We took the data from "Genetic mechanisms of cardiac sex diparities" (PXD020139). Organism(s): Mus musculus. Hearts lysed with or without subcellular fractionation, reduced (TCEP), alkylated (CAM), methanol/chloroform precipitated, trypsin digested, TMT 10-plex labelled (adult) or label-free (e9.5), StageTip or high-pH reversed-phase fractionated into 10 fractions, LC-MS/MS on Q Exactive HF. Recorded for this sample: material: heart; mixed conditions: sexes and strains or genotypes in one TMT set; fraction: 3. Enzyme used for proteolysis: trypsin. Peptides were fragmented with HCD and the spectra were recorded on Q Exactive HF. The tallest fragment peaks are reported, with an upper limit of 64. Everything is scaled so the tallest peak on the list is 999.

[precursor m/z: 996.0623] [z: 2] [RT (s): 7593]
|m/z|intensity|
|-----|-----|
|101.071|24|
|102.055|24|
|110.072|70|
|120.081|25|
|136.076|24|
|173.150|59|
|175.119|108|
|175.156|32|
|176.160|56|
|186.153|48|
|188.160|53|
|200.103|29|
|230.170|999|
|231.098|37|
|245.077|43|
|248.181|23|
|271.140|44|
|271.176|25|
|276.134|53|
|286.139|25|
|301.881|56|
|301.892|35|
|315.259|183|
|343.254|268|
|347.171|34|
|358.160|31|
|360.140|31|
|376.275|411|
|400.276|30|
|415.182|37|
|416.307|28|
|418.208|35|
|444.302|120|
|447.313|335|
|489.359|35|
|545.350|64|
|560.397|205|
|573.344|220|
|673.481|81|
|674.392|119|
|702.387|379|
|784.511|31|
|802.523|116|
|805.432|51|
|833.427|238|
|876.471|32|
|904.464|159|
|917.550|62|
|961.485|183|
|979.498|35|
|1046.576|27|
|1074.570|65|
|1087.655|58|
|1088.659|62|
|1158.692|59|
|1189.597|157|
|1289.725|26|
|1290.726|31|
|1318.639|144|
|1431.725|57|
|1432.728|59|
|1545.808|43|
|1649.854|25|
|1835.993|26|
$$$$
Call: [+229.1629]-LTEEMAGLDEIIAK[+229.1629]
Est. probability: 0.99
PTMs: a TMT 6/10/11-plex tag on the N-terminus and a TMT 6/10/11-plex tag on K14; Formula: C82[13C]8H153N17[15N]2O28S; Mass error: +1.9 ppm; Matched intensity: 84%; Backbone bonds with an ion: 13 of 13; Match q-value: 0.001; Peptide ends: one end was not made by the enzyme; Stretches of unproven order: none
Ion assignments:
376.275 → y1
447.313 → y2
560.397 → y3
673.481 → y4
802.523 → y5
917.550 → y6
1087.655 → y8
1158.692 → y9
1289.725 → y10
343.254 → b1
444.302 → b2
573.344 → b3
702.387 → b4
833.427 → b5
904.464 → b6
961.485 → b7
1074.570 → b8
1189.597 → b9
1318.639 → b10
1431.725 → b11
784.511 → y5-H2O
315.259 → a1
416.307 → a2
545.350 → a3
674.392 → a4
805.432 → a5
876.471 → a6
1046.576 → a8
231.098 → TE internal
245.077 → DE internal
286.139 → GLD internal
358.160 → LDE internal
360.140 → TEE internal
415.182 → GLDE internal
102.055 → immonium E
230.170 → whole tag
1088.659 → y8 iso1
1290.726 → y10 iso1
1432.728 → b11 iso1